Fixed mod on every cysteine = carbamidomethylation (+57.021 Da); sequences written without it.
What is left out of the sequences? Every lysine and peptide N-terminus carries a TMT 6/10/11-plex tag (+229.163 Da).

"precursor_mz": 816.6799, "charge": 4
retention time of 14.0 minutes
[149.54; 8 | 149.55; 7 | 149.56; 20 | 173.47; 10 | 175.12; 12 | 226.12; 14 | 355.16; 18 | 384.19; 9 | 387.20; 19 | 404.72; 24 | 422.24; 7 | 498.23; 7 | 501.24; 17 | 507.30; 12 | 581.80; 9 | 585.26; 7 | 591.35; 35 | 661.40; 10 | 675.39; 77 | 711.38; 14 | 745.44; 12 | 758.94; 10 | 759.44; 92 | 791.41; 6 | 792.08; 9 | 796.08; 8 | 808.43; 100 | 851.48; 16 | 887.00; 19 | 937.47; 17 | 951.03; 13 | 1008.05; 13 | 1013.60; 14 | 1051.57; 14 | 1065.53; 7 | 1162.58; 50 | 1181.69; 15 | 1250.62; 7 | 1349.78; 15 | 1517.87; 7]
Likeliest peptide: EAPKEPAPAPAPSAQNSPQEPPINPDR - 99%
PTMs: only the fixed ones
Chemical formula: C137[13C]8H229N37[15N]2O46
Calculated monoisotopic mass: 3262.6988 Da
Share of listed intensity explained: 87%
Cleavages seen: 16 of 26
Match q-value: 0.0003
Source protein: THO complex subunit 2 (CTHT_0037990, G0S891)
Taxon: Chaetomium thermophilum
Precursor neutral mass: 3262.690 Da
Stretches of unproven order: E1-E5, P6-A7, P8-A9, P10-A11, P12-S13, P22-I23, P25-D26
Marked peaks: 175.12 -> y1; 226.12 -> internal-PQ; 355.16 -> internal-PQE; 384.19 -> internal-PSAQ; 387.20 -> y3; 404.72 -> y7(2+); 422.24 -> internal-PPIN; 498.23 -> internal-PSAQN; 501.24 -> y4; 507.30 -> b5(2+); 581.80 -> y10(2+); 585.26 -> internal-PSAQNS; 591.35 -> b7(2+); 675.39 -> b9(2+); 711.38 -> y6; 759.44 -> b11(2+); 791.41 -> y7-NH3; 808.43 -> y7; 851.48 -> b13(2+); 887.00 -> b14(2+); 937.47 -> y8; 951.03 -> b15(2+); 1008.05 -> b16(2+); 1013.60 -> b5; 1051.57 -> b17(2+); 1065.53 -> y9; 1162.58 -> y10; 1181.69 -> b7; 1349.78 -> b9; 1517.87 -> b11

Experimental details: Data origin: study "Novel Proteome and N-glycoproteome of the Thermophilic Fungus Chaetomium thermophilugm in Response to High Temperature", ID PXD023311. Sample organism: Thermochaetoides thermophila. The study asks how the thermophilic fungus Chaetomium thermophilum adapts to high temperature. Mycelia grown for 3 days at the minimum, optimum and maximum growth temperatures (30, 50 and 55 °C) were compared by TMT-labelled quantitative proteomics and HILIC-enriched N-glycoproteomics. The protease here was trypsin. MS2 spectra: HCD, acquired on Q Exactive Plus.